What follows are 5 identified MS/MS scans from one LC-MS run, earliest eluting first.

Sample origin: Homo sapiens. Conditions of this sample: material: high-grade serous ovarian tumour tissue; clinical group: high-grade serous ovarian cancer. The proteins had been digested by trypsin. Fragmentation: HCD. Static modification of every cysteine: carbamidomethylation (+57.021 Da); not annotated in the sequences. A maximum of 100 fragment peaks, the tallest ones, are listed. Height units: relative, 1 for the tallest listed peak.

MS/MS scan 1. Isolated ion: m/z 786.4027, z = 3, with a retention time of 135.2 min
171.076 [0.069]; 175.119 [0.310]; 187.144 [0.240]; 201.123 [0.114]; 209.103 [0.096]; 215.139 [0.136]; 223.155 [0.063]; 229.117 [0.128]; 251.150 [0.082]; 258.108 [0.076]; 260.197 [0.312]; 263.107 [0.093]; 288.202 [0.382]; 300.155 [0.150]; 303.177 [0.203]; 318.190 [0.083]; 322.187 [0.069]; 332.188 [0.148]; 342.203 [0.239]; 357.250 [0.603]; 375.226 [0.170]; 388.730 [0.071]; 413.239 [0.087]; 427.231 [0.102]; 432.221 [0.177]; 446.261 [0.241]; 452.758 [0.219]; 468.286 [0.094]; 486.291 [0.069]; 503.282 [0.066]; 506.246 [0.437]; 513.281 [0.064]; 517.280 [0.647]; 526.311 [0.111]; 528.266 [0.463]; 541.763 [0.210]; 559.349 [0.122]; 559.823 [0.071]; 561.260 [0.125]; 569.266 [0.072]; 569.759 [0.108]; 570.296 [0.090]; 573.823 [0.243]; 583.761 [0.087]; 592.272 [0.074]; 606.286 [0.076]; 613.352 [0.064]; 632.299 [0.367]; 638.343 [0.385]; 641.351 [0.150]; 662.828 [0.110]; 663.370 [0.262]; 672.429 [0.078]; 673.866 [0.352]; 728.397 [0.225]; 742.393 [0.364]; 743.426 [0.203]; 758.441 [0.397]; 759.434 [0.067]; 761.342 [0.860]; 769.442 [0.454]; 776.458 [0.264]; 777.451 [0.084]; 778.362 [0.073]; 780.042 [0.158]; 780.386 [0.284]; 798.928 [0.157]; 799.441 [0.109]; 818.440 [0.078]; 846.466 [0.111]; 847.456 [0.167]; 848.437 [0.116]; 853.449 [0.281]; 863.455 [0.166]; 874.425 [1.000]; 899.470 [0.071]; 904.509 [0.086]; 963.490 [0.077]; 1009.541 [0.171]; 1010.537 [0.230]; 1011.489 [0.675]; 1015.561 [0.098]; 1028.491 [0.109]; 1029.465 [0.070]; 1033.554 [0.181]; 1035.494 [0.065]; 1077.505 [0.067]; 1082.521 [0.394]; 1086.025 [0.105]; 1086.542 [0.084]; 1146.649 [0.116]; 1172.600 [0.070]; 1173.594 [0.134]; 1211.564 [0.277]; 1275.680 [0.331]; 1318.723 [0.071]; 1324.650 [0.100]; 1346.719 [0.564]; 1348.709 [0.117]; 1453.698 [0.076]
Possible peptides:
1. RLQQHIQELEAHLEAEEGAR - 99%
Protein's organism: Homo sapiens
Labelled peaks:
874.425	y8+
761.342	y7+
1011.489	y9+
517.280	b8++
1346.719	b11+
506.246	y9++
758.441	b6-H2O+
1082.521	y10+
638.343	b10++
632.299	y6+
742.393	b12++
673.866	b11++
1275.680	b10+
175.119	y1+
1211.564	y11+
776.458	b6+
663.370	b5+
573.823	b9++
452.758	b7++
541.763	y10++
303.177	y3+
1033.554	b8+
432.221	y4+
863.455	b14++
798.928	b13++
332.188	b5++
561.260	y5+
526.311	b4+
662.828	y12++
1324.650	y12+
209.103	int(AH)
904.509	b7+
251.150	int(HI)
963.490	b16++
258.108	int(QE)
1453.698	y13+
606.286	y11++
388.730	b6++
1318.723	a11+
322.187	int(AHL)
759.434	b6-NH3+
1035.494	y18-H2O++
223.155	int(HI-CO)

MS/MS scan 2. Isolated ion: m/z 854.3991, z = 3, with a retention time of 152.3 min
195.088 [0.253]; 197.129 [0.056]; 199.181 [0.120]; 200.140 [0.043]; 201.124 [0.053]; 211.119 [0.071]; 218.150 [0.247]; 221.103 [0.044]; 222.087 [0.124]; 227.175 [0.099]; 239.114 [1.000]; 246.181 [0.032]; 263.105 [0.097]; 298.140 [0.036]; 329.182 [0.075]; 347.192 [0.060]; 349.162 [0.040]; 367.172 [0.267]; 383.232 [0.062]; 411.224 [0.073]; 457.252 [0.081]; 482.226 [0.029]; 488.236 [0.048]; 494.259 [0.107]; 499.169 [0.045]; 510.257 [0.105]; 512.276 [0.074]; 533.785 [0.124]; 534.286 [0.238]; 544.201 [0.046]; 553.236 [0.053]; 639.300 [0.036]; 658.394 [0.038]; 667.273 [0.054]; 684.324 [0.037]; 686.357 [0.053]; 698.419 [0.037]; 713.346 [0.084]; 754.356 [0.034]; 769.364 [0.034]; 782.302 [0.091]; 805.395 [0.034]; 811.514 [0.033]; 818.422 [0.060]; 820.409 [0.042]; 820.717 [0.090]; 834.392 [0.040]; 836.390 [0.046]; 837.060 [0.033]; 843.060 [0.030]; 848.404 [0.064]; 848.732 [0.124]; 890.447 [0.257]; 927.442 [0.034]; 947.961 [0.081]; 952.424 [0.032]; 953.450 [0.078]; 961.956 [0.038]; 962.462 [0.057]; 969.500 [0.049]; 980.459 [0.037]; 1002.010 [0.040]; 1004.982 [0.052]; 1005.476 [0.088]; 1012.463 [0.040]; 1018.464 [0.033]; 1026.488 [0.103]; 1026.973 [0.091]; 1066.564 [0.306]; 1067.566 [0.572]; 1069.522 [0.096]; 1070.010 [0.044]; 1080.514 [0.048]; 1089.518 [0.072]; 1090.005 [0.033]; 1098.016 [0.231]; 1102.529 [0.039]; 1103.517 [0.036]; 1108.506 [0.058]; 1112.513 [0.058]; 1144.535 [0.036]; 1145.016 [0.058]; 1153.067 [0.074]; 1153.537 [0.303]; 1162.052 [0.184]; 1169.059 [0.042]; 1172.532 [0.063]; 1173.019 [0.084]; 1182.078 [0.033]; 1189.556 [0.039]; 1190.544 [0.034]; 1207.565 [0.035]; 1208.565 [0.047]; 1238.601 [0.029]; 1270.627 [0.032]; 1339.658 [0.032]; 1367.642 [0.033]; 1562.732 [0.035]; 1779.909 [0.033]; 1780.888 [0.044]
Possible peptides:
1. THQGENN(deam)GLANSIRDSLNEYEAK - 99%
Protein's organism: Homo sapiens
Labelled peaks:
239.114	b2+
1153.537	y21-NH3++
367.172	b3+
890.447	y16++
218.150	y2+
1098.016	y20++
1162.052	y21++
848.732	parent-NH3+++
510.257	y4+
1026.488	b19++
1069.522	y19++
782.302	b7+
820.717	y22+++
1005.476	y18++ isotope
947.961	y17++
953.450	y8+
329.182	y3-H2O+
1089.518	y20-NH3++
211.119	a2+
848.404	b16++
1172.532	b21++
347.192	y3+
962.462	b18++ isotope
667.273	b6+
553.236	b5+
201.124	y2-NH3+
1004.982	y18++
1208.565	y10-NH3+ isotope
221.103	b2-H2O+
200.140	y2-H2O+
349.162	b3-H2O+
961.956	b18++
639.300	y5+
1207.565	y10-NH3+
805.395	y14++
1779.909	y16+
952.424	b9+

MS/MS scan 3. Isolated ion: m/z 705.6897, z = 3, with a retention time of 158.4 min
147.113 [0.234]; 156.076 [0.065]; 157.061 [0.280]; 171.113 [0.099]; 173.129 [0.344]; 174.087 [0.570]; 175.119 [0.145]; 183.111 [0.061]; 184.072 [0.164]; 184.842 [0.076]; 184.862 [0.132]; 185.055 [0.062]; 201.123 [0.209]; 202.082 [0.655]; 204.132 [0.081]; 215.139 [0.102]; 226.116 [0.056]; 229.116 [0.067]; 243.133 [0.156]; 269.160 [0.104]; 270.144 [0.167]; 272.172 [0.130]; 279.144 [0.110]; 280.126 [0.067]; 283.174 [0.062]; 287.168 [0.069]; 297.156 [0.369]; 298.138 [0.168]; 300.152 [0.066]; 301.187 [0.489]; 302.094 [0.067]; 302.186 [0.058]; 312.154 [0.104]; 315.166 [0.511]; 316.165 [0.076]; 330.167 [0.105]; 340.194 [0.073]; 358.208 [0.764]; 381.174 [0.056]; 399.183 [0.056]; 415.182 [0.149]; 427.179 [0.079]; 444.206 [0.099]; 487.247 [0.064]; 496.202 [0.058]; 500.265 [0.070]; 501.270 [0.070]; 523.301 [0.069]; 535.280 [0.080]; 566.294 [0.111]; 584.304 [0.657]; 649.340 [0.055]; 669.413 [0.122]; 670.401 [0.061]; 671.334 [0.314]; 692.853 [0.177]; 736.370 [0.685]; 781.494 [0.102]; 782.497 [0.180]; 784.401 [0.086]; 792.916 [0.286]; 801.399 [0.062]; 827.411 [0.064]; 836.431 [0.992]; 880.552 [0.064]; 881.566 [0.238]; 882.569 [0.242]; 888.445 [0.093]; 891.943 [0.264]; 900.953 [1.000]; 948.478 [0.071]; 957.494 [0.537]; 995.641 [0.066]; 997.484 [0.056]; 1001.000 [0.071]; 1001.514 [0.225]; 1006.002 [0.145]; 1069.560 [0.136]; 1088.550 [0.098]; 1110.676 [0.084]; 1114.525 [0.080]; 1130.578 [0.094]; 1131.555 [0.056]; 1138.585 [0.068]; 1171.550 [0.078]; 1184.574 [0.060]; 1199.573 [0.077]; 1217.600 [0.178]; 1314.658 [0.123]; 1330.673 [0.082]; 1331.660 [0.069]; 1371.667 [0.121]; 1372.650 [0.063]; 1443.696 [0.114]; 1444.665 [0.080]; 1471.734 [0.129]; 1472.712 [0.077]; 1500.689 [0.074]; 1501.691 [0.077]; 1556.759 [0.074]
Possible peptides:
1. NSLESISSIDRELSPEGPGK - 99%
Protein's organism: Homo sapiens
Labelled peaks:
900.953	y17++
836.431	y16++
358.208	y4+
736.370	y14++
584.304	y6+
202.082	b2+
174.087	a2+
957.494	y18++
315.166	b3+
301.187	y3+
297.156	b3-H2O+
173.129	int(SL-CO)
671.334	y7+
792.916	y15++
891.943	y17-H2O++
147.113	y1+
201.123	int(SL)
692.853	y13++
298.138	b3-NH3+
184.072	b2-H2O+
243.133	int(LE)
1069.560	y10+
1471.734	y14+
566.294	y6-H2O+
330.167	int(SLE)
312.154	int(SLE-H2O)
215.139	int(LE-CO)
444.206	b4+
784.401	y15-NH3++
204.132	y2+
535.280	y10++
427.179	b4-NH3+
948.478	y18-H2O++
1001.000	y19++
1331.660	b12+
287.168	a3+
229.116	int(ID)
487.247	y5+
185.055	b2-NH3+
283.174	y3-H2O+
183.111	int(SL-H2O)
1184.574	y11+
381.174	int(PEGP)
649.340	y12++

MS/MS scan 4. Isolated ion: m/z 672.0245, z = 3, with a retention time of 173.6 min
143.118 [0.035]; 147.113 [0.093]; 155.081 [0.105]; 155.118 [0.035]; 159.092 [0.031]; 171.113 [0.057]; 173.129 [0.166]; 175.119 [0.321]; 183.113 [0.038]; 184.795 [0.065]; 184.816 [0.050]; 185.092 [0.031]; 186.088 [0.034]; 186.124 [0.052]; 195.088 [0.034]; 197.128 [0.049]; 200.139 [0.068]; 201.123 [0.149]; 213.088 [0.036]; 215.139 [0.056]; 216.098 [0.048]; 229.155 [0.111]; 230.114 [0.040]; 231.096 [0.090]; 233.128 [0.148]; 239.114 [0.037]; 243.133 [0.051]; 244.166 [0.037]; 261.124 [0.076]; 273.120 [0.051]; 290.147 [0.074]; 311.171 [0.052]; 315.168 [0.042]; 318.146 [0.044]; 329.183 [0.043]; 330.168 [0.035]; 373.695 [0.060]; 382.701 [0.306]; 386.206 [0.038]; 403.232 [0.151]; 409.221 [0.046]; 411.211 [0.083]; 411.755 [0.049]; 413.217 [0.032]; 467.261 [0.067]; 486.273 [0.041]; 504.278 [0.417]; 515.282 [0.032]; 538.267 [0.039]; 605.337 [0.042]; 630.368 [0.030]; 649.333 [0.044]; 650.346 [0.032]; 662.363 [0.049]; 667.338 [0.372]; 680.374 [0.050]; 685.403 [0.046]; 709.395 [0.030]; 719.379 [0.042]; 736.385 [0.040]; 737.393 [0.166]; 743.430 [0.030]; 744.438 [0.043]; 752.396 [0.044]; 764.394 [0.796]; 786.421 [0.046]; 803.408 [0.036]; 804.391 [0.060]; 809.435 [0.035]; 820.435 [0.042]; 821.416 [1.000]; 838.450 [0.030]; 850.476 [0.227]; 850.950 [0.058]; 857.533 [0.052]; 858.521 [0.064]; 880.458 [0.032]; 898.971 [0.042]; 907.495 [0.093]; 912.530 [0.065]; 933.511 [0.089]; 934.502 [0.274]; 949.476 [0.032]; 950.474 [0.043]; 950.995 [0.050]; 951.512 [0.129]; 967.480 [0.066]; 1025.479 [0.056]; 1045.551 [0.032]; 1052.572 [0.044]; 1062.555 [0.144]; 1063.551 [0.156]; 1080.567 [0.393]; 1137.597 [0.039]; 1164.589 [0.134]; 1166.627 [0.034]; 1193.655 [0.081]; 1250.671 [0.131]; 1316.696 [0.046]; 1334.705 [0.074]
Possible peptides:
1. LSQLTHGITELGPYTLDR - 99%
Protein's organism: Homo sapiens
Labelled peaks:
821.416	y7+
764.394	y6+
504.278	y4+
1080.567	b10+
667.338	y5+
175.119	y1+
382.701	y6++
934.502	y8+
850.476	b8+
173.129	a2+
737.393	b7+
1063.551	y9+
403.232	y3+
201.123	b2+
233.128	int(PY-CO)
1062.555	b10-H2O+
1164.589	y10+
1250.671	b12+
155.081	int(GP)
231.096	int(TE)
933.511	b9-H2O+
411.211	y7++
1193.655	b11+
261.124	int(PY)
290.147	y2+
1334.705	y12+
467.261	b9-H2O++
804.391	y7-NH3+
373.695	y6-H2O++
171.113	int(GI)
215.139	int(LT)
311.171	b3-H2O+
273.120	y2-NH3+
243.133	int(EL)
680.374	b6+
950.995	y17++
662.363	b6-H2O+
197.128	int(LT-H2O)
216.098	int(SQ)
409.221	int(LTHG)
1316.696	y12-H2O+
1052.572	a10+
318.146	int(GPY)
649.333	y5-H2O+
329.183	b3+
898.971	y16-NH3++
719.379	b7-H2O+
486.273	y4-H2O+
736.385	y13++
183.113	b2-H2O+
386.206	y3-NH3+
239.114	int(TH)
213.088	int(TE-H2O)
803.408	y7-H2O+
330.168	int(TLD)
143.118	int(GI-CO)
195.088	int(HG)
709.395	a7+

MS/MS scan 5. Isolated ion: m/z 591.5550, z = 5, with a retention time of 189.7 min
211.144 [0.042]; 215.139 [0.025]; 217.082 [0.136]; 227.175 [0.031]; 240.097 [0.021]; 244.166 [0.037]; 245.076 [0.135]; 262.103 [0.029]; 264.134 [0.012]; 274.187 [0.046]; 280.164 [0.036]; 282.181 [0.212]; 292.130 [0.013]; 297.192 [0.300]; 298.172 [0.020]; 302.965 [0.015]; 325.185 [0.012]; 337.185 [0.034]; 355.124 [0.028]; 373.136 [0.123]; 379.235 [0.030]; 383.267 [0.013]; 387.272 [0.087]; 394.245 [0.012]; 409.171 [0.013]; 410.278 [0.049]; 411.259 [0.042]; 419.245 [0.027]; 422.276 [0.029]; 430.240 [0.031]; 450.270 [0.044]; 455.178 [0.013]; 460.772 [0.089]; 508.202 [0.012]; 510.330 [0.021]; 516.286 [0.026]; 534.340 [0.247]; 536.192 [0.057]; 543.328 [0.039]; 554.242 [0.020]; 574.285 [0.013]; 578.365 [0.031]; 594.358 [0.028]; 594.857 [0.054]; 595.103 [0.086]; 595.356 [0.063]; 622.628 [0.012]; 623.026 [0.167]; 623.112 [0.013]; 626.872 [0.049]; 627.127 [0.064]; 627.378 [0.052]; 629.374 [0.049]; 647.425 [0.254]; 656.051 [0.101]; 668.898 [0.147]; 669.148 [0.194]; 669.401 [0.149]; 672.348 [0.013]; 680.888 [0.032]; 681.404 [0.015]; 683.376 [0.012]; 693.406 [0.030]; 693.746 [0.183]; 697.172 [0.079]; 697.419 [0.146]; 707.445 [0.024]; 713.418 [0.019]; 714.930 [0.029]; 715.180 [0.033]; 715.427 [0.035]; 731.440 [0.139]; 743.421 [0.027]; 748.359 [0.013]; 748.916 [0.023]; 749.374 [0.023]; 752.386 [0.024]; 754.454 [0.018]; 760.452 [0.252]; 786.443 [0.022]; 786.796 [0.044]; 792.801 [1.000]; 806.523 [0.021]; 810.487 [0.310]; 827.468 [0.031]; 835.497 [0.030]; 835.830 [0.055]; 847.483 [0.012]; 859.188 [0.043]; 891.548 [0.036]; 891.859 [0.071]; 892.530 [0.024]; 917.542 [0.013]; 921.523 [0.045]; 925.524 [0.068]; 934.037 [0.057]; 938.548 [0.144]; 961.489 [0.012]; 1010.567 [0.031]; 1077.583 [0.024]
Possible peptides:
1. PALPAKPSLLVPVGPRPPRGPLAELPSAR - 90%
Protein's organism: Homo sapiens
Labelled peaks:
792.801	y23+++
297.192	int(PAK)
760.452	y22+++
282.181	b3+
693.746	y20+++
623.026	y18+++
731.440	y21+++
656.051	y19+++
925.524	y18-NH3++
934.037	y18++
835.830	y24+++ isotope
410.278	int(LPAK)
450.270	b5+
859.188	y25+++
411.259	int(PSLL)
543.328	y5+
680.888	y13++
1010.567	y10+
430.240	y4+
578.365	b6+
827.468	y16-NH3++
835.497	y24+++
379.235	b4+
422.276	a5+
594.358	int(PAKPSL)
510.330	int(PSLLV)
394.245	int(PAKP)